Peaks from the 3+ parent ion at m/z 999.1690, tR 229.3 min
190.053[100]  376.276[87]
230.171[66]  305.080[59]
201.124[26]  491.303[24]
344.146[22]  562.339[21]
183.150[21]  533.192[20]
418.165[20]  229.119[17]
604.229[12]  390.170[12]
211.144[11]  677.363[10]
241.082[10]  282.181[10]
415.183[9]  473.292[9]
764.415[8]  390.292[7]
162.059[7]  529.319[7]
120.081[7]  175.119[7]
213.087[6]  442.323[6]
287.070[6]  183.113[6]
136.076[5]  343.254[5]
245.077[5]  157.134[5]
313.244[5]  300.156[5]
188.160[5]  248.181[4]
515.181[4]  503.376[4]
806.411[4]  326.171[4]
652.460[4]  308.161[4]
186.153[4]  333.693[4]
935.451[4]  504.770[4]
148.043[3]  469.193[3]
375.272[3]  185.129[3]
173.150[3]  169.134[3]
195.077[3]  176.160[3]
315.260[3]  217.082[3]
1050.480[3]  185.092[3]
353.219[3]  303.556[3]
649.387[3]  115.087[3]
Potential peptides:
- [+42.0106]-M[+15.9949]DLDALSGFK[+229.1629]DPIAALDEEDADK[+229.1629], probability 0.99
Chemical formula: C124[13C]8H209N27[15N]2O47S; Precursor mass error: +2.2 ppm; Matched intensity: 86%; Source protein: SUI1 domain-containing protein (EMIHUDRAFT_363263, R1DIE6); Protein positions: 1-23; Observed mass: 2994.485 Da
Peak assignments: 120.081 (F immonium) | 157.134 (int. AL-28) | 162.059 (a1) | 183.113 (int. LS-18) | 183.150 (int. PI-28) | 185.092 (int. DP-28) | 185.129 (int. AL) | 190.053 (b1) | 201.124 (int. LS) | 211.144 (int. PI) | 213.087 (int. DP) | 217.082 (int. DE-28) | 229.119 (int. DL) | 230.171 (whole tag) | 241.082 (b2-64) | 245.077 (int. DE) | 282.181 (int. PIA) | 287.070 (b2-18) | 300.156 (int. LDA) | 305.080 (b2) | 326.171 (int. DPI) | 344.146 (int. DLD) | 353.219 (int. PIAA) | 376.276 (y1) | 390.170 (a3) | 415.183 (int. DLDA) | 418.165 (b3) | 469.193 (b4-64) | 473.292 (y2-18) | 491.303 (y2) | 515.181 (b4-18) | 533.192 (b4) | 562.339 (y3) | 604.229 (b5) | 649.387 (int. SGFK[+229.1629]) | 677.363 (y4) | 806.411 (y5) | 935.451 (y6) | 1050.480 (y7)

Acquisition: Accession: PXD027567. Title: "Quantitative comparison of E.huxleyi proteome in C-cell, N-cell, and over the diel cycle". Organism: Emiliania huxleyi. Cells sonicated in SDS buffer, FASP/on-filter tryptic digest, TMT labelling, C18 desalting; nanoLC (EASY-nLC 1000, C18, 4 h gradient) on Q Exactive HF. Proteolysis was carried out with trypsin. Spectra were acquired by HCD fragmentation; the instrument was Q Exactive HF.